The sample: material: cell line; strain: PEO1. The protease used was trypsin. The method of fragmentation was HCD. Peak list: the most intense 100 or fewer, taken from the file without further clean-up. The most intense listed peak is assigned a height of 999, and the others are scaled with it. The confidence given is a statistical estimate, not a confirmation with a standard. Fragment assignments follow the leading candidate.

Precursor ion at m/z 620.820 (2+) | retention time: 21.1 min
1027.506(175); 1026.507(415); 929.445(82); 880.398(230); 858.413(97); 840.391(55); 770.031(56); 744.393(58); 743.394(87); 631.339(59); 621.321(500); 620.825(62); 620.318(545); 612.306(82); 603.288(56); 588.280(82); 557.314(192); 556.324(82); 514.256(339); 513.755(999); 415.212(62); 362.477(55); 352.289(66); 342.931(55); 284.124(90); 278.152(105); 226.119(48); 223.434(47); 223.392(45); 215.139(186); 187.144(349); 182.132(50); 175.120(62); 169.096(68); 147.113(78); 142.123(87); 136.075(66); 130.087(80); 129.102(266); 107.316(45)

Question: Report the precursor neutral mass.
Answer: In daltons, 1239.625, from (m/z − 1.00728) × 2.

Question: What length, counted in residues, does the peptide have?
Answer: A total of 11 residues.

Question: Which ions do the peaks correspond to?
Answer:
m/z 129.102: y1-18
m/z 130.087: y1-17
m/z 147.113: y1
m/z 169.096: int(PA)
m/z 187.144: a2
m/z 215.139: b2
m/z 278.152: y2
m/z 284.124: int(PAD)
m/z 415.212: y3
m/z 513.755: y9(2+)
m/z 514.256: y9(2+) iso1
m/z 612.306: p-17(2+)
m/z 620.825: p(2+)
m/z 743.394: y6
m/z 744.393: y6 iso1
m/z 858.413: y7
m/z 929.445: y8
m/z 1026.507: y9
m/z 1027.506: y9 iso1

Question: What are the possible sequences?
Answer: LTPADKAEHMK
Probability: 99%